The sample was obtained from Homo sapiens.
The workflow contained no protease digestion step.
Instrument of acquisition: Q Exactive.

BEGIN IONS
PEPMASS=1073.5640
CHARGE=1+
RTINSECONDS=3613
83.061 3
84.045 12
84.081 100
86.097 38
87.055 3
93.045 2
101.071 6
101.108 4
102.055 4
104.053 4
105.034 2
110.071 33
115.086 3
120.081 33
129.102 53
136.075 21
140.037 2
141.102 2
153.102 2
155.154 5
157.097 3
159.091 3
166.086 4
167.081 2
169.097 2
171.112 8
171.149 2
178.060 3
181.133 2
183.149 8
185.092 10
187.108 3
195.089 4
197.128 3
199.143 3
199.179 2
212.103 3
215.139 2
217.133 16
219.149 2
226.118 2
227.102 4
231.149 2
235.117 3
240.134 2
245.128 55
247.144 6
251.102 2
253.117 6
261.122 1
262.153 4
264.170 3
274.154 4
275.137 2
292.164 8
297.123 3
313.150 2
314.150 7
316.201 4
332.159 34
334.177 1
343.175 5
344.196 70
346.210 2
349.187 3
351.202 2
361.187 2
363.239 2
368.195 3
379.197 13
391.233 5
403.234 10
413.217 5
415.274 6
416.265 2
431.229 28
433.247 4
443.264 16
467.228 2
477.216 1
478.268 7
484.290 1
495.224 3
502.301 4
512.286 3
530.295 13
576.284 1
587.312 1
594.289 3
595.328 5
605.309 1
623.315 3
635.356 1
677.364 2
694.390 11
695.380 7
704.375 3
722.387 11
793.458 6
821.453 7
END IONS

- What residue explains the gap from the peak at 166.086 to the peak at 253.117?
  A residue mass of 87.032, that of serine (S), matches the observed gap of 87.031.

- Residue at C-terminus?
  Phenylalanine, symbol F.

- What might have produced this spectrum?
  KYSPFVVSF, 0.99

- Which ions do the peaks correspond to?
  84.081 = Imm-K-NH3, 101.108 = a1+, 120.081 = Imm-F, 136.075 = Imm-Y, 166.086 = y1+, 253.117 = y2+, 264.170 = a2+, 292.164 = b2+, 334.177 = y3-H2O+, 351.202 = a3+, 379.197 = b3+, 433.247 = y4-H2O+, 605.309 = b5-H2O+, 623.315 = b5+, 677.364 = y6-H2O+, 694.390 = a6+, 695.380 = y6+, 704.375 = b6-H2O+, 722.387 = b6+, 793.458 = a7+, 821.453 = b7+